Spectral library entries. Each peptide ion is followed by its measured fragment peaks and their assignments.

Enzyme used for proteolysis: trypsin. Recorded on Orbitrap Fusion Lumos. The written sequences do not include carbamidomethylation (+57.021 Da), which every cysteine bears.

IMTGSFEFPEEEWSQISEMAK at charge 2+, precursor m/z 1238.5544
103.098 4
109.266 5
120.081 37 immonium F
129.101 7 y1-H2O
129.355 5
130.086 5 y1-NH3
135.608 5
147.113 7 y1
169.133 20
178.188 17
198.915 6
216.396 7
217.136 35 a2
218.149 10 y2
227.103 10 internal PE
228.098 13 internal TGS-H2O
233.096 10 internal MT
245.131 17 b2
246.108 10 internal TGS
253.490 7
274.119 15 internal WS
277.118 18 internal FE
347.174 13
349.192 14 y3
356.144 25 internal PEE
359.137 11
364.154 11
375.167 19
377.148 12 internal MTGS
424.184 9 internal FEF
463.199 10
485.189 53 internal PEEE
504.211 18
522.219 17
565.264 52 y5
630.724 10
641.649 8
643.277 11
671.267 17 internal PEEEW
678.348 14 y6
748.331 9 b7-H2O
766.354 11 b7
789.378 8 y7-NH3
806.414 11 y7
886.360 20
893.442 23 y8
894.430 11
999.449 26
1079.531 17 y9
1208.548 14 y10
1386.044 8
1563.691 100 y13
1775.785 9
Match confidence: very high, 99%

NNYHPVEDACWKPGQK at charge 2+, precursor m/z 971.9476
110.071 48 immonium H
129.102 13 y1-H2O
136.075 8 immonium Y
159.091 5 immonium W
169.133 5 internal PV-CO
184.072 5
197.127 4 internal PV
212.066 12 b2-NH3
229.093 45 b2
229.117 5 internal VE
235.119 5 internal HP
255.144 4
258.144 8 y2-NH3
273.134 11 internal YH-CO
283.139 19 internal PGQ
284.100 4
298.154 5
301.128 7 internal YH
315.177 13
321.131 4
326.169 9 internal PVE
332.193 11 y3
347.109 7
364.162 4 a3
392.156 42 b3
411.232 6 y4-H2O
412.220 4 y4-NH3
429.245 100 y4
441.197 14 internal PVED
443.169 6
476.144 4 internal EDAC
484.191 18
501.220 26 a4
512.180 6 b4-NH3
529.211 42 b4
539.327 5
557.338 17 y5
626.262 4 b5
644.272 5
662.227 4
672.264 20 internal PVEDAC
725.327 4 b6
743.416 8 y6
767.350 9
767.872 4 y13-NH3++
776.365 4 y13++
830.352 11
858.346 11
885.431 32
886.421 13 y7-NH3
903.459 4 y7
963.927 4
969.409 8 b8
974.488 11 y8
986.437 25
1083.504 4
1089.509 7 y9
1105.493 5
1123.502 4
1200.474 5 b10
1218.556 5 y10
1397.667 4 y12-NH3
1414.671 58 y12
1514.633 4 b12
Match confidence: very high, 99%

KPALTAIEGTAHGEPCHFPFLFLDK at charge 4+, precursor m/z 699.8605
110.071 44 immonium H
120.081 18 immonium F
129.102 16 y1-H2O
147.113 9 y1
169.097 12 internal PA
174.055 7
185.071 9
201.123 6
213.066 25
245.128 8 internal FP
262.138 10 y2
282.180 7 internal PAL
304.166 12
326.147 8
343.175 11
358.212 11 internal PFL
361.187 8
375.225 6 y3
401.214 23
456.258 9
477.287 6
505.280 10 y8-NH3++
522.289 11 y4
548.282 16
585.357 11
625.776 6
635.379 10 y5
695.318 17
733.392 8 internal PFLFLD
782.446 7 y6
809.388 7
824.351 21
861.406 23
872.914 6
879.495 100 y7
925.406 60
974.498 7
1026.569 13 y8
1031.511 24
1038.485 25
1051.487 6 y18++
1095.511 52
1108.038 7 y19++
1170.697 34
1222.554 12
1267.569 13
1287.600 8
1358.692 6 b14-H2O
1376.717 28 b14
1380.668 8
1420.707 6 y11
1542.790 14
1605.793 18
1615.785 12 b16-H2O
1633.795 56 b16
1725.845 6 y14-H2O
1742.856 20 a17
1770.857 13 b17
1890.930 10
1917.914 6 b18
1972.938 9 y17
2162.044 8 b20
2668.313 7 y24
2797.387 13
Match confidence: very high, 99%

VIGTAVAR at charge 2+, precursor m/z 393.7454
110.071 5
111.683 2
112.086 3 immonium R-NH3
116.070 2
120.080 4
129.102 8
130.086 3
136.075 6
143.118 2 internal IG-CO
147.112 7
148.150 4
158.092 6 y1-NH3
159.091 3
171.076 2
171.112 3 internal IG
175.119 21 y1
182.044 4
185.092 5
185.147 3
185.165 52 a2
186.122 2
193.210 2
212.102 8
213.086 3
213.159 6 b2
219.113 5
224.102 5
229.128 9 y2-NH3
246.156 7 y2
272.170 4
301.186 4
329.180 4 internal GTAV
330.163 3
345.220 3 y3
361.181 4
372.165 3
416.259 6 y4
517.305 6 y5
556.316 12 y6-H2O
564.275 3
574.328 100 y6
640.154 3
687.410 12 y7
718.368 3
Match confidence: very high, 99%

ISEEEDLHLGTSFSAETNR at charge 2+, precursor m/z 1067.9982
110.071 20 immonium H
175.119 11 y1
183.113 4 b2-H2O
201.123 5 b2
217.081 7 internal SE
223.155 9 internal LH-CO
241.082 6 internal EE-H2O
251.150 20 internal LH
259.092 7 internal EE
272.135 5 y2-NH3
289.160 7 y2
312.155 10 b3-H2O
346.124 10 internal SEE
356.109 5 internal EED-H2O
364.232 4 internal LHL
366.175 5 internal DLH
373.184 3 y3-NH3
374.119 8 internal EED
390.209 19 y3
441.198 3 b4-H2O
459.211 7 b4
475.164 5 internal SEEE
485.150 4
503.161 4 internal EEED
519.253 4 y4
572.181 8
588.251 3 b5
590.193 13
590.289 8 y5
677.319 14 y6
685.267 11 b6-H2O
703.278 28 b6
788.369 6 a7
795.316 6
812.337 5
816.356 7 b7
824.387 13 y7
840.333 10
907.417 3
908.417 5
911.422 25 y8
925.426 25 a8
935.410 8 b8-H2O
946.433 4
953.417 35 b8
964.445 7
1011.959 6
1012.464 25 y9
1025.450 4
1038.517 3
1051.477 14 y10-H2O
1123.522 4 b10
1164.552 12 y11-H2O
1182.572 100 y11
1184.562 8
1301.630 9 y12-H2O
1319.630 80 y12
1321.624 7
1432.705 15
1432.722 6 y13
1548.735 6
1787.821 4 y16-H2O
2116.973 14
2134.986 31 p
Match confidence: very high, 99%